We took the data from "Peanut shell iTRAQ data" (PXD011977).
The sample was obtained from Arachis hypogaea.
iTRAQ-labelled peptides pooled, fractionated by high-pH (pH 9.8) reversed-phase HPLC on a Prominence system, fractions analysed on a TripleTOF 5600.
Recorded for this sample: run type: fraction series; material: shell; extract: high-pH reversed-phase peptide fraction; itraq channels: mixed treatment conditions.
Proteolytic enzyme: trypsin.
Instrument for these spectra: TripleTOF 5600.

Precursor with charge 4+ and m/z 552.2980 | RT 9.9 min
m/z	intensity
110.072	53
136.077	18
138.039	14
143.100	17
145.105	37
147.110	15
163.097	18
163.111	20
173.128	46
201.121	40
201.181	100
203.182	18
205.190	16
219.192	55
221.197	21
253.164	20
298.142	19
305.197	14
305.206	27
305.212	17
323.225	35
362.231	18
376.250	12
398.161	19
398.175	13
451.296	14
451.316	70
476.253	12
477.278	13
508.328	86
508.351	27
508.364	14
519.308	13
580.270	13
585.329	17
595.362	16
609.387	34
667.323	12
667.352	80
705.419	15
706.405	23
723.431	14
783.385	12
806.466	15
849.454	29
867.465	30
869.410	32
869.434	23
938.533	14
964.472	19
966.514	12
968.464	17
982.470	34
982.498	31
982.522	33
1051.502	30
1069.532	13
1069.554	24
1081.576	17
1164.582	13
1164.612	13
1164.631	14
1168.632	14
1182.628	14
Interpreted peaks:
| m/z | ion |
|---|---|
| 173.128 | a2 |
| 201.121 | b2 |
| 298.142 | b3-H2O |
| 305.197 | y3++ |
| 305.212 | tag ion |
| 362.231 | y4++ |
| 398.161 | internal-PGQD |
| 451.316 | y1 |
| 508.351 | y2 |
| 585.329 | b5 |
| 609.387 | y3 |
| 705.419 | y4-H2O |
| 706.405 | y4-NH3 |
| 723.431 | y4 |
| 806.466 | y5-H2O |
| 849.454 | b8-H2O |
| 867.465 | b8 |
| 869.434 | b17-H2O++ |
| 964.472 | b9-H2O |
| 982.498 | b9 |
| 1081.576 | b10 |
| 1164.612 | b11-H2O |
| 1182.628 | b11 |
Putative peptide: ISDIRPGQDVTVTTNTGK[iTRAQ8plex]
How sure: 0.99
Modified residues: an iTRAQ 8-plex tag on K18 | Explained intensity: 35% | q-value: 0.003 | Measured neutral mass: 2205.163 Da | Order not fixed by the main ion series: I1-S2, D3-R5, P6-Q8, V12-T14